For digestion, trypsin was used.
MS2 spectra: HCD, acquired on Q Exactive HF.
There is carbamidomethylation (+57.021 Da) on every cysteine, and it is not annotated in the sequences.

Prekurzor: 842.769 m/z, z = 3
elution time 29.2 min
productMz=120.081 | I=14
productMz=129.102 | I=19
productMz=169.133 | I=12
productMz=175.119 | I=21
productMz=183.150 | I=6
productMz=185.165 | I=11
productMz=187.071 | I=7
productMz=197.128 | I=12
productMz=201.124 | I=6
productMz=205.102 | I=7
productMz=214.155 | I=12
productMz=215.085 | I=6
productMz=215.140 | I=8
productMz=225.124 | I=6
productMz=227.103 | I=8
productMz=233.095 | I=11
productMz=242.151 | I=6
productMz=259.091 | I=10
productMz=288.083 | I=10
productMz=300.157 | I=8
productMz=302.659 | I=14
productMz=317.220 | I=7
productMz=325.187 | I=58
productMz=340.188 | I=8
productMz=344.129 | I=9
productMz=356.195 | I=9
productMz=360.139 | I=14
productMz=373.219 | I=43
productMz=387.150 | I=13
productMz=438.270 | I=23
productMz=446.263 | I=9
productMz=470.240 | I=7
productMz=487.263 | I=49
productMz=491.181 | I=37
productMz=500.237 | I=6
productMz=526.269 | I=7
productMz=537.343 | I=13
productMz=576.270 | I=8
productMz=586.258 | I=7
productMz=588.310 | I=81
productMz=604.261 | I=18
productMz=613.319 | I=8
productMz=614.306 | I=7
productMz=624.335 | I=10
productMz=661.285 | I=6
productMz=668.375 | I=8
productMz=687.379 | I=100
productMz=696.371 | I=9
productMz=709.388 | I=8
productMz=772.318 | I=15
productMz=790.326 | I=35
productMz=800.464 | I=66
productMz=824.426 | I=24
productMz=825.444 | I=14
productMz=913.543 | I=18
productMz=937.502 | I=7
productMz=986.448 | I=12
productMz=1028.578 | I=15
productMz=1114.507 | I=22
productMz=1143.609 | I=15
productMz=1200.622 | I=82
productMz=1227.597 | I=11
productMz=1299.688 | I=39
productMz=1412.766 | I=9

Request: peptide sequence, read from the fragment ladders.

With m/z 842.769 and charge 3+, the precursor has a neutral mass of 2525.285 Da.

y series, read from the C-terminus, beginning at water plus a proton (19.018):
y1 175.119: +156.101 = R
y3 373.219: +198.100 = maybe P + T; order not shown
y4 487.263: +114.044 = N
y5 588.310: +101.047 = T
y6 687.379: +99.069 = V
y7 800.464: +113.085 = L/I
y8 913.543: +113.079 = L/I
y9 1028.578: +115.035 = D
y10 1143.609: +115.031 = D
y11 1200.622: +57.013 = G
y12 1299.688: +99.066 = V
y13 1412.766: +113.078 = L/I
Gap from the last y ion to MH+: 1113.53 = a gap, not read here

b series read N-terminus first; origin at a proton (1.007):
b2 233.095: +232.088 = maybe M + T; order not shown
b4 491.181: +258.086 = tentatively E + E
b5 604.261: +113.080 = L/I
b6 661.285: +57.024 = G
b7 790.326: +129.041 = E
b9 986.448: +196.122 = maybe P + V; order not shown
b10 1114.507: +128.059 = Q
b11 1227.597: +113.090 = L/I

Together the steps give [gap 232.088][gap 258.086]LGE[gap 196.122]QLVGDDLLVTN[gap 198.100]R, with each open stretch written as its mass. L stands for leucine or isoleucine, which have the same mass.

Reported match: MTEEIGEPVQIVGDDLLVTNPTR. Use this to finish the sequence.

MT accounts for the 232.088 gap (calc. 232.088).
EE accounts for the 258.086 gap (calc. 258.085).
PV accounts for the 196.122 gap (calc. 196.121).
PT accounts for the 198.100 gap (calc. 198.100).
Its calculated mass is 2525.268 Da, and the precursor gives 2525.285.

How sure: very high
Fragment annotation: internal PV-CO at 169.13, y1 at 175.12, internal GE at 187.07, internal PV at 197.13, internal VT at 201.12, a2 at 205.10, internal QI-CO at 214.16, b2-H2O at 215.09, internal EP at 227.10, b2 at 233.10, internal QI at 242.15, internal EE at 259.09, internal GDD at 288.08, internal EIG at 300.16, internal PVQ at 325.19, b3-H2O at 344.13, y3-NH3 at 356.20, internal TEE at 360.14, y3 at 373.22, internal VGDD at 387.15, internal PVQI at 438.27, y4-NH3 at 470.24, y4 at 487.26, b4 at 491.18, internal PVQIV at 537.34, a5 at 576.27, b5-H2O at 586.26, y5 at 588.31, b5 at 604.26, b6 at 661.29, y6 at 687.38, b7-H2O at 772.32, b7 at 790.33, y7 at 800.46, y8 at 913.54, b9 at 986.45, y9 at 1028.58, b10 at 1114.51, y10 at 1143.61, y11 at 1200.62, b11 at 1227.60, y12 at 1299.69, y13 at 1412.77